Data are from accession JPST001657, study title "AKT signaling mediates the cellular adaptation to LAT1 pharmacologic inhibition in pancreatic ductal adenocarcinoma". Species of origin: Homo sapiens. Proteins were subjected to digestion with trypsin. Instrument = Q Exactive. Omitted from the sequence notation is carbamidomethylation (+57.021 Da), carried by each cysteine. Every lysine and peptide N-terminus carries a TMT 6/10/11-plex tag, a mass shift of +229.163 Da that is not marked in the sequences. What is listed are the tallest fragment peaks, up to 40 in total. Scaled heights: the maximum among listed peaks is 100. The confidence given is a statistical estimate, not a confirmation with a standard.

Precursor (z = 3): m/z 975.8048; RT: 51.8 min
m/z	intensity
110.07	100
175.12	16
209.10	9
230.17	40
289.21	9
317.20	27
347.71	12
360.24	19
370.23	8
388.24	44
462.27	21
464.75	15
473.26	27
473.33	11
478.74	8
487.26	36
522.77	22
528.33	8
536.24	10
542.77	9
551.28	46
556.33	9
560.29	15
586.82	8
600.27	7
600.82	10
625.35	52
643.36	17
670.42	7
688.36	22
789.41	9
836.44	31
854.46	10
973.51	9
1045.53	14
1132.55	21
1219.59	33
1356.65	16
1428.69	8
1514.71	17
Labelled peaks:
- 175.12: y1 +R
- 462.27: y4 +SLS
- 688.36: y6 +PE
- 789.41: y7 +T
- 1045.53: y10 +GAQ
- 1132.55: y11 +S
- 1219.59: y12 +S
- 1356.65: y13 +H
- 1514.71: y15 +SA
- 317.20: b1 +S
- 388.24: b2 +A
- 556.33: b4 +PA
- 536.24: b8^2
- 600.27: b10^2 +AG
- 370.23: b2-H2O
- 625.35: b5-H3PO4
- 836.44: b7-H3PO4
- 973.51: b8-H3PO4
- 487.26: b8-H3PO4^2
- 522.77: b9-H3PO4^2
- 551.28: b10-H3PO4^2
- 600.82: b11-H3PO4^2
- 289.21: a1
- 360.24: a2
- 528.33: a4
- 209.10: int. HA
- 110.07: immonium H
- 230.17: intact tag
Peptide call: SAPAS[+79.9663]PNHAGVLSAHSSGAQTPESLSR - high, 99%
Formula: C116[13C]4H195N37[15N]O45P | Calculated monoisotopic mass: 2924.3981 Da | Explained intensity: 82% | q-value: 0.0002 | Protein: Forkhead box protein K2 (FOXK2, Q01167) | Organism: Homo sapiens | Neutral mass: 2924.393 Da